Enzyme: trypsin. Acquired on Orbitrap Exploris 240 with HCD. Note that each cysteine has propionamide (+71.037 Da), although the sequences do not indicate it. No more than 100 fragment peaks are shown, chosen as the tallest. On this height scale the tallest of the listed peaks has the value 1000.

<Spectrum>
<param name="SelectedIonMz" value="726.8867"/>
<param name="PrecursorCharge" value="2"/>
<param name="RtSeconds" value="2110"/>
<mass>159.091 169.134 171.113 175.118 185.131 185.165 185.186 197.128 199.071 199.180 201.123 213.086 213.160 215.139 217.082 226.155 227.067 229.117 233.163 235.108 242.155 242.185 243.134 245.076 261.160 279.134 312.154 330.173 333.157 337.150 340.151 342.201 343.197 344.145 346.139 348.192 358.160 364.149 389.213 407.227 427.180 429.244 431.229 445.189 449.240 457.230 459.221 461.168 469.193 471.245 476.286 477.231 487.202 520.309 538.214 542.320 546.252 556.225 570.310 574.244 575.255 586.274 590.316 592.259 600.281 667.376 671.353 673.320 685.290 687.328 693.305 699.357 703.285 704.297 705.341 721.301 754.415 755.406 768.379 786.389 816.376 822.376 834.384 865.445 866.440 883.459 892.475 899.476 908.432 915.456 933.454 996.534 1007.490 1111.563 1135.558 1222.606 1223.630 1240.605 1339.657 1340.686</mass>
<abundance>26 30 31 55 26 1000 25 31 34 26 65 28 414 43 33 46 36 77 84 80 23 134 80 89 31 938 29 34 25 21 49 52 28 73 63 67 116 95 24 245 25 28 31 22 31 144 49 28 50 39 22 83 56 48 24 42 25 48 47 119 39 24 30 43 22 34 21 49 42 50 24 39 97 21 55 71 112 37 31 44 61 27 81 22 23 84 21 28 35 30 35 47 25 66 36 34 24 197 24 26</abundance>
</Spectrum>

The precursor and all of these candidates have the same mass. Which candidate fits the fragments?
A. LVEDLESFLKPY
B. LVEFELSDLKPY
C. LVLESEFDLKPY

LVEDLESFLKPY, listed as A. Count of matched b and y ions: 17 for A, 9 for B and 9 for C.

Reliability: 99%
Peak assignments:
185.165  a2
199.071  int ES-H2O
201.123  int VE-CO
213.160  b2
215.139  int LE-CO
217.082  int ES
226.155  int KP
227.067  int ED-H2O
229.117  int VE
233.163  int FL-CO
235.108  int SF
242.185  int LK
243.134  int LE
245.076  int ED
261.160  int FL
279.134  y2
340.151  int EDL-H2O
342.201  b3
344.145  int VED
346.139  int ESF-H2O
348.192  int SFL
358.160  int EDL
364.149  int ESF
407.227  y3
445.189  int DLES
457.230  b4
476.286  int SFLK
477.231  int LESF
487.202  int EDLE
520.309  y4
542.320  a5
570.310  b5
667.376  y5
699.357  b6
754.415  y6
768.379  b7-H2O
786.389  b7
865.445  y7-H2O
866.440  y7-NH3
883.459  y7
915.456  b8-H2O
933.454  b8
996.534  y8
1111.563  y9
1222.606  y10-H2O
1240.605  y10
1339.657  y11